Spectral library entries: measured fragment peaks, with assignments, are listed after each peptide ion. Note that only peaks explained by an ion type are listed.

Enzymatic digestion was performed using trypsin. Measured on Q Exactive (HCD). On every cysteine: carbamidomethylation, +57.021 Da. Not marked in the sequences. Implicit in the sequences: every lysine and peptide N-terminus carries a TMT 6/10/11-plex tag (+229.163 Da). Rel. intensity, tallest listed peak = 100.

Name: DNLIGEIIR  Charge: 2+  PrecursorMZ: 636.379
158.09	17	y1-NH3
175.12	68	y1
230.17	100	tag ion
271.18	9	y2-NH3
288.20	8	y2
300.16	11	internal-IGE
345.20	30	b1
401.29	14	y3
413.24	8	internal-LIGE
431.24	9	a2
459.24	36	b2
544.33	26	a3
572.32	60	b3
587.35	13	y5
657.41	7	a4
685.41	18	b4
700.43	9	y6
742.43	25	b5
813.52	3	y7
843.48	17	a6
871.47	45	b6
910.53	3	y8-NH3
927.56	38	y8
984.56	6	b7
Confidence: 99%